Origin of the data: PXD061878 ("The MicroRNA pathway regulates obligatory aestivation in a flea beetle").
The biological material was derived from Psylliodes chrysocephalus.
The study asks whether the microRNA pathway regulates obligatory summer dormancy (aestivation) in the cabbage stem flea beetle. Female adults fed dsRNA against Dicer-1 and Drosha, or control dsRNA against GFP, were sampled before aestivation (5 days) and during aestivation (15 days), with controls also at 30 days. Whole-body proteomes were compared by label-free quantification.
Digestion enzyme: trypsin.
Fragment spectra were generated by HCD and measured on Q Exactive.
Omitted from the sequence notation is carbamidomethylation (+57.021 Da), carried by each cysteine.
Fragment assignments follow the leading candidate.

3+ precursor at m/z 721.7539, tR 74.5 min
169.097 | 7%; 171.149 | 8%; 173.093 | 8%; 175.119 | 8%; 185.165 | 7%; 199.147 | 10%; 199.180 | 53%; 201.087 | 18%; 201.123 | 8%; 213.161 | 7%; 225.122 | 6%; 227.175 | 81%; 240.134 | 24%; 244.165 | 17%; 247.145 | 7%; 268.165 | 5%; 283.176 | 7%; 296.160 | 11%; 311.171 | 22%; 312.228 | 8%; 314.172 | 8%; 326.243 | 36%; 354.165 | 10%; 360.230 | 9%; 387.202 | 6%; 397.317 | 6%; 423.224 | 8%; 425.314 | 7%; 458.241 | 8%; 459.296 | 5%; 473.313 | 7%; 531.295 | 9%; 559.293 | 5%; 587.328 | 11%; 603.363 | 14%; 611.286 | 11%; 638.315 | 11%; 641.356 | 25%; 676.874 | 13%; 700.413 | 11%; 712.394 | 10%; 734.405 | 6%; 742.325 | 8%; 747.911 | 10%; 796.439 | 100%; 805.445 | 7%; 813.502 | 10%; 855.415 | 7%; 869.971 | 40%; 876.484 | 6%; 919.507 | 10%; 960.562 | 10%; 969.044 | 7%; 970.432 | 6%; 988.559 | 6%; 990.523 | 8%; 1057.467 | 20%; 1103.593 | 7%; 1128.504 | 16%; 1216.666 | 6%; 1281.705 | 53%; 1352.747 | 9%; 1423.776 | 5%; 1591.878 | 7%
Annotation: 169.097 int(PA); 175.119 y1; 185.165 int(LV-CO); 199.180 a2; 213.161 int(LV); 227.175 b2; 240.134 int(PAA); 247.145 int(VF); 311.171 int(PAAA); 312.228 int(LVV); 326.243 b3; 387.202 int(FPAA); 397.317 a4; 425.314 b4; 459.296 int(LVVF); 587.328 y6; 641.356 y12 2+; 676.874 y13 2+; 700.413 y7; 712.394 y14 2+; 747.911 y15 2+; 796.439 y16 2+; 813.502 y8; 869.971 y17 2+; 919.507 y18 2+; 960.562 y9; 969.044 y19 2+; 1281.705 y12; 1352.747 y13; 1423.776 y14; 1591.878 y16
Sequences that fit:
#1 ILVVFPAAAPSHFILGNALGR | 0.99
Formula: C103H163N27O24; Precursor mass error: +1.6 ppm; Cleavages seen: 13 of 20; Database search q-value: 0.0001; Taxon: Psylliodes chrysocephalus
Likely co-fragmented peptide: EALASDLMGMFEK, 2+, precursor 721.34. Ions: 201.087 b2; 314.172 b3; 423.224 y3; 611.286 y5; 742.325 y6; 855.415 y7; 970.432 y8; 1057.467 y9; 1128.504 y10